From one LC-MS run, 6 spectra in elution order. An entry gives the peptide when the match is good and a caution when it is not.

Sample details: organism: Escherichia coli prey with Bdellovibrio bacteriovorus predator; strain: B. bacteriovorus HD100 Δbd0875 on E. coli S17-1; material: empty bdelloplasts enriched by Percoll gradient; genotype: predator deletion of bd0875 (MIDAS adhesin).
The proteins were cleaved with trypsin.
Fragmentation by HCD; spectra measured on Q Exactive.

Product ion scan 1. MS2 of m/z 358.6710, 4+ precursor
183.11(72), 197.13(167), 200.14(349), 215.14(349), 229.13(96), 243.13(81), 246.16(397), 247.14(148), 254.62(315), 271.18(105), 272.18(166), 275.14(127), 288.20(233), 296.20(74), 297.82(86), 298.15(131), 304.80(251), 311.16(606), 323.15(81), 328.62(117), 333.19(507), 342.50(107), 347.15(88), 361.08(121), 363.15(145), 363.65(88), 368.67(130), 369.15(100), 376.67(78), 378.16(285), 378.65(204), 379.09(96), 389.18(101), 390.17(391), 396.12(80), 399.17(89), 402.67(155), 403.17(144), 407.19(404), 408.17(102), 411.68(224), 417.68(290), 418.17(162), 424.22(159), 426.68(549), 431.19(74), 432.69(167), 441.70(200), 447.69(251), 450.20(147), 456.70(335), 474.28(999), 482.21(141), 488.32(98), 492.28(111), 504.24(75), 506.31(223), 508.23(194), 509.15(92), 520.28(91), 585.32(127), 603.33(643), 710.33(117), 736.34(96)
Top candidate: KYDIPVVMDSAR and a calcium ion in place of two protons (+37.947 Da), position not fixed by the fragments [40%]
Identified fragments:
183.11(72) = none, 197.13(167) = none, 200.14(349) = none, 215.14(349) = none, 229.13(96) = y2-NH3+, 243.13(81) = none, 246.16(397) = y2+, 247.14(148) = none, 254.62(315) = none, 271.18(105) = none, 272.18(166) = none, 275.14(127) = b2-NH3+, 288.20(233) = none, 296.20(74) = int. PVV, 297.82(86) = none, 298.15(131) = none, 304.80(251) = none, 311.16(606) = none, 323.15(81) = none, 328.62(117) = none, 333.19(507) = y3+, 342.50(107) = none, 347.15(88) = none, 361.08(121) = none, 363.15(145) = none, 363.65(88) = none, 368.67(130) = none, 369.15(100) = none, 376.67(78) = none, 378.16(285) = none, 378.65(204) = none, 379.09(96) = none, 389.18(101) = b3-H2O+, 390.17(391) = b3-NH3+, 396.12(80) = none, 399.17(89) = y7-H2O++, 402.67(155) = none, 403.17(144) = none, 407.19(404) = b3+, 408.17(102) = y7++, 411.68(224) = none, 417.68(290) = none, 418.17(162) = none, 424.22(159) = none, 426.68(549) = none, 431.19(74) = none, 432.69(167) = none, 441.70(200) = none, 447.69(251) = y8-H2O++, 450.20(147) = none, 456.70(335) = y8++, 474.28(999) = none, 482.21(141) = none, 488.32(98) = none, 492.28(111) = a4+, 504.24(75) = none, 506.31(223) = none, 508.23(194) = none, 509.15(92) = none, 520.28(91) = b4+, 585.32(127) = none, 603.33(643) = none, 710.33(117) = none, 736.34(96) = none

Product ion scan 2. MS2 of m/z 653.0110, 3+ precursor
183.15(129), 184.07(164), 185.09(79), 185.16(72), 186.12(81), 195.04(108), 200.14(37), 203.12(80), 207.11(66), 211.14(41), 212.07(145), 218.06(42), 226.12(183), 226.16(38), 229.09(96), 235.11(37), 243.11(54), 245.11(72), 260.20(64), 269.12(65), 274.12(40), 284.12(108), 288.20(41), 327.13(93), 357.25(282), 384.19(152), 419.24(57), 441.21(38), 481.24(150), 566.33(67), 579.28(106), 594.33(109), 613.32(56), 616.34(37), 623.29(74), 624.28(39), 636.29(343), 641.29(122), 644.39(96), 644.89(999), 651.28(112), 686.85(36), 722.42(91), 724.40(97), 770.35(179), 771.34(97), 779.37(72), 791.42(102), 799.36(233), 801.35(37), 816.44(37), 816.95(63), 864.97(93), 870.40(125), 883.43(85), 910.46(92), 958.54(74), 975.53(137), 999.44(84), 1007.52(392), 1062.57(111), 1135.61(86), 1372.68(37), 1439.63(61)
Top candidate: NNPPSAQIKPGEYGFPLK [45%]; NNPPSAQIKPGEYGFPIK [45%]
The I/L forms fit the peaks equally well.
Identified fragments (top candidate):
183.15(129) = none, 184.07(164) = none, 185.09(79) = none, 185.16(72) = none, 186.12(81) = none, 195.04(108) = none, 200.14(37) = none, 203.12(80) = none, 207.11(66) = none, 211.14(41) = none, 212.07(145) = b2-NH3+, 218.06(42) = none, 226.12(183) = none, 226.16(38) = none, 229.09(96) = b2+, 235.11(37) = none, 243.11(54) = none, 245.11(72) = none, 260.20(64) = y2+, 269.12(65) = none, 274.12(40) = none, 284.12(108) = none, 288.20(41) = none, 327.13(93) = none, 357.25(282) = y3+, 384.19(152) = none, 419.24(57) = none, 441.21(38) = none, 481.24(150) = none, 566.33(67) = none, 579.28(106) = none, 594.33(109) = none, 613.32(56) = none, 616.34(37) = y11-NH3++, 623.29(74) = none, 624.28(39) = none, 636.29(343) = none, 641.29(122) = none, 644.39(96) = none, 644.89(999) = none, 651.28(112) = none, 686.85(36) = none, 722.42(91) = none, 724.40(97) = y6+, 770.35(179) = none, 771.34(97) = none, 779.37(72) = none, 791.42(102) = none, 799.36(233) = none, 801.35(37) = none, 816.44(37) = y15++, 816.95(63) = y15++ iso1, 864.97(93) = y16++, 870.40(125) = none, 883.43(85) = none, 910.46(92) = y8+, 958.54(74) = none, 975.53(137) = none, 999.44(84) = none, 1007.52(392) = y9+, 1062.57(111) = none, 1135.61(86) = y10+, 1372.68(37) = none, 1439.63(61) = none

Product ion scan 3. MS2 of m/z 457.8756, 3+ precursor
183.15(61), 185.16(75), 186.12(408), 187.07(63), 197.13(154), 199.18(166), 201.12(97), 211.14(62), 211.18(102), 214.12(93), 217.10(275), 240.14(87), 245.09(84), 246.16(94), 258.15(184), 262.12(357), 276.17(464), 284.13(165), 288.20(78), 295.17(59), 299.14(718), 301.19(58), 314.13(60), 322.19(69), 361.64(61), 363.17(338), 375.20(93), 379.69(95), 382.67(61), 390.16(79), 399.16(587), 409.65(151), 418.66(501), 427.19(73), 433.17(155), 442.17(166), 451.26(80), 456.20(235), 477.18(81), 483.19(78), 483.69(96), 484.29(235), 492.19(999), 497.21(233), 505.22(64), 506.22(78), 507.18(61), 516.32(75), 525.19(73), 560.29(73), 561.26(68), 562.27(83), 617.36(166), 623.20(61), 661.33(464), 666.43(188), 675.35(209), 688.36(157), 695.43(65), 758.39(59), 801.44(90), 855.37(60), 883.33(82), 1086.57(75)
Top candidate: FNVPVSDADIEK with a calcium ion in place of two protons (+37.947 Da); the site is not settled [35%]
Identified fragments:
183.15(61) = none, 185.16(75) = none, 186.12(408) = none, 187.07(63) = none, 197.13(154) = none, 199.18(166) = none, 201.12(97) = none, 211.14(62) = none, 211.18(102) = none, 214.12(93) = none, 217.10(275) = none, 240.14(87) = none, 245.09(84) = b2-NH3+, 246.16(94) = none, 258.15(184) = y2-H2O+, 262.12(357) = b2+, 276.17(464) = none, 284.13(165) = none, 288.20(78) = none, 295.17(59) = none, 299.14(718) = none, 301.19(58) = none, 314.13(60) = none, 322.19(69) = none, 361.64(61) = none, 363.17(338) = none, 375.20(93) = none, 379.69(95) = none, 382.67(61) = none, 390.16(79) = none, 399.16(587) = y7-H2O++, 409.65(151) = none, 418.66(501) = none, 427.19(73) = none, 433.17(155) = none, 442.17(166) = none, 451.26(80) = none, 456.20(235) = none, 477.18(81) = none, 483.19(78) = none, 483.69(96) = none, 484.29(235) = none, 492.19(999) = none, 497.21(233) = y9-H2O++, 505.22(64) = none, 506.22(78) = y9++, 507.18(61) = none, 516.32(75) = none, 525.19(73) = none, 560.29(73) = none, 561.26(68) = none, 562.27(83) = none, 617.36(166) = none, 623.20(61) = none, 661.33(464) = none, 666.43(188) = none, 675.35(209) = none, 688.36(157) = none, 695.43(65) = none, 758.39(59) = none, 801.44(90) = none, 855.37(60) = none, 883.33(82) = none, 1086.57(75) = none

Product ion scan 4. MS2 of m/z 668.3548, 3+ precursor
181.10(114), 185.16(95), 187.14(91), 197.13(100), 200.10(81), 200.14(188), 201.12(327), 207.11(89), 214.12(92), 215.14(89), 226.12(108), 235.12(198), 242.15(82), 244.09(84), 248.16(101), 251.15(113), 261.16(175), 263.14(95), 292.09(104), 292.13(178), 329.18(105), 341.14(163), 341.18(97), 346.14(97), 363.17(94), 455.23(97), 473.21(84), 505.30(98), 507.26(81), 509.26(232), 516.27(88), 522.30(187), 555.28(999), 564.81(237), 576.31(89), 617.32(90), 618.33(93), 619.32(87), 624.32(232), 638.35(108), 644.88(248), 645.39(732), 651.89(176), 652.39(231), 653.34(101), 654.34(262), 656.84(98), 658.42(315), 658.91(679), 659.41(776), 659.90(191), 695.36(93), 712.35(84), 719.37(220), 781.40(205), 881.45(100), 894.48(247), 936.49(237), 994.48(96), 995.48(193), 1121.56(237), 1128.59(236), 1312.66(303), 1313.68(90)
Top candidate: SIQAYQPSPHLLDYAATK [70%]
Identified fragments:
181.10(114) = none, 185.16(95) = none, 187.14(91) = none, 197.13(100) = none, 200.10(81) = none, 200.14(188) = none, 201.12(327) = b2+, 207.11(89) = none, 214.12(92) = none, 215.14(89) = none, 226.12(108) = none, 235.12(198) = none, 242.15(82) = none, 244.09(84) = none, 248.16(101) = y2+, 251.15(113) = none, 261.16(175) = none, 263.14(95) = none, 292.09(104) = none, 292.13(178) = none, 329.18(105) = b3+, 341.14(163) = none, 341.18(97) = none, 346.14(97) = none, 363.17(94) = int. QAY, 455.23(97) = none, 473.21(84) = none, 505.30(98) = none, 507.26(81) = none, 509.26(232) = none, 516.27(88) = y9++, 522.30(187) = none, 555.28(999) = b10++, 564.81(237) = y10++, 576.31(89) = none, 617.32(90) = none, 618.33(93) = none, 619.32(87) = none, 624.32(232) = none, 638.35(108) = none, 644.88(248) = none, 645.39(732) = none, 651.89(176) = none, 652.39(231) = none, 653.34(101) = none, 654.34(262) = none, 656.84(98) = y12++, 658.42(315) = none, 658.91(679) = none, 659.41(776) = none, 659.90(191) = none, 695.36(93) = none, 712.35(84) = y13-NH3++, 719.37(220) = none, 781.40(205) = y7+, 881.45(100) = none, 894.48(247) = y8+, 936.49(237) = none, 994.48(96) = none, 995.48(193) = none, 1121.56(237) = none, 1128.59(236) = y10+, 1312.66(303) = none, 1313.68(90) = none

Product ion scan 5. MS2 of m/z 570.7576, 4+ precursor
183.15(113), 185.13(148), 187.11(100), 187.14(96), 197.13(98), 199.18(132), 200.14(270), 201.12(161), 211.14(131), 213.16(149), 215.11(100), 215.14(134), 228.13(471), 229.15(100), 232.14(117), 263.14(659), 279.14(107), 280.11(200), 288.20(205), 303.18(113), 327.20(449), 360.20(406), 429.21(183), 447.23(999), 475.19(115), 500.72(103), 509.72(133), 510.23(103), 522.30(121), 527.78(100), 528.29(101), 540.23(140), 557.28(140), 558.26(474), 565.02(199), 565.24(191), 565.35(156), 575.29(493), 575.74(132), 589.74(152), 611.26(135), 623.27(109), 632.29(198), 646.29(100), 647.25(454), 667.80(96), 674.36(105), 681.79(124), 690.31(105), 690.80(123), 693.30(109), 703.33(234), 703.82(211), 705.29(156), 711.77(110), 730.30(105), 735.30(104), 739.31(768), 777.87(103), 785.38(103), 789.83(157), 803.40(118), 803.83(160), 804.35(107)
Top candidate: ALC[Carbamidomethyl]DEHGIMLIADEVQSGAGR + a calcium ion in place of two protons (+37.947 Da) (site open) [90%]
Identified fragments:
183.15(113) = none, 185.13(148) = b2+, 187.11(100) = none, 187.14(96) = none, 197.13(98) = none, 199.18(132) = none, 200.14(270) = none, 201.12(161) = none, 211.14(131) = none, 213.16(149) = none, 215.11(100) = y2-NH3+, 215.14(134) = none, 228.13(471) = none, 229.15(100) = none, 232.14(117) = y2+, 263.14(659) = none, 279.14(107) = y6-H2O++, 280.11(200) = none, 288.20(205) = none, 303.18(113) = y3+, 327.20(449) = none, 360.20(406) = y4+, 429.21(183) = none, 447.23(999) = y5+, 475.19(115) = none, 500.72(103) = none, 509.72(133) = none, 510.23(103) = none, 522.30(121) = none, 527.78(100) = none, 528.29(101) = none, 540.23(140) = none, 557.28(140) = y6-H2O+, 558.26(474) = y6-NH3+, 565.02(199) = none, 565.24(191) = none, 565.35(156) = none, 575.29(493) = y6+, 575.74(132) = none, 589.74(152) = b10++, 611.26(135) = none, 623.27(109) = none, 632.29(198) = none, 646.29(100) = none, 647.25(454) = none, 667.80(96) = none, 674.36(105) = y7+, 681.79(124) = b12++, 690.31(105) = none, 690.80(123) = none, 693.30(109) = none, 703.33(234) = none, 703.82(211) = none, 705.29(156) = none, 711.77(110) = none, 730.30(105) = b13-H2O++, 735.30(104) = none, 739.31(768) = b13++, 777.87(103) = none, 785.38(103) = none, 789.83(157) = none, 803.40(118) = y8+, 803.83(160) = b14++, 804.35(107) = none

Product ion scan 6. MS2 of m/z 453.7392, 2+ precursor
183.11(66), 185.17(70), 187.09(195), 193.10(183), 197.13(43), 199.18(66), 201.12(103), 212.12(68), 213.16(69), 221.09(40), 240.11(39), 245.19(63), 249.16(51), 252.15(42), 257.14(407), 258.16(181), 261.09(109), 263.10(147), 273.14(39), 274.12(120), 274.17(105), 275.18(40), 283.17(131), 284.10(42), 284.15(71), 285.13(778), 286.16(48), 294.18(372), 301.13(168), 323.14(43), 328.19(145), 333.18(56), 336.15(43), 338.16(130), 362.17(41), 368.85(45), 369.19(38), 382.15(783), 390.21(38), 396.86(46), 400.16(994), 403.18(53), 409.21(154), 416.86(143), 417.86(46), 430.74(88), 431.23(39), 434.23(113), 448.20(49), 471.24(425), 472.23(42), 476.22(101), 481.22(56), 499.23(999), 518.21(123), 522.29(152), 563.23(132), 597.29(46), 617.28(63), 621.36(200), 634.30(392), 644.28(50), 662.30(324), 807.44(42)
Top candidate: HFDVYIL [80%]
Identified fragments:
183.11(66) = none, 185.17(70) = none, 187.09(195) = none, 193.10(183) = none, 197.13(43) = none, 199.18(66) = none, 201.12(103) = none, 212.12(68) = none, 213.16(69) = none, 221.09(40) = none, 240.11(39) = none, 245.19(63) = y2+, 249.16(51) = none, 252.15(42) = none, 257.14(407) = a2+, 258.16(181) = none, 261.09(109) = none, 263.10(147) = int. FD, 273.14(39) = none, 274.12(120) = none, 274.17(105) = none, 275.18(40) = none, 283.17(131) = none, 284.10(42) = none, 284.15(71) = none, 285.13(778) = b2+, 286.16(48) = none, 294.18(372) = none, 301.13(168) = none, 323.14(43) = none, 328.19(145) = none, 333.18(56) = none, 336.15(43) = none, 338.16(130) = none, 362.17(41) = int. FDV, 368.85(45) = none, 369.19(38) = none, 382.15(783) = b3-H2O+, 390.21(38) = none, 396.86(46) = none, 400.16(994) = b3+, 403.18(53) = none, 409.21(154) = none, 416.86(143) = none, 417.86(46) = none, 430.74(88) = none, 431.23(39) = none, 434.23(113) = none, 448.20(49) = none, 471.24(425) = a4+, 472.23(42) = none, 476.22(101) = none, 481.22(56) = b4-H2O+, 499.23(999) = b4+, 518.21(123) = none, 522.29(152) = none, 563.23(132) = none, 597.29(46) = none, 617.28(63) = none, 621.36(200) = none, 634.30(392) = a5+, 644.28(50) = b5-H2O+, 662.30(324) = b5+, 807.44(42) = none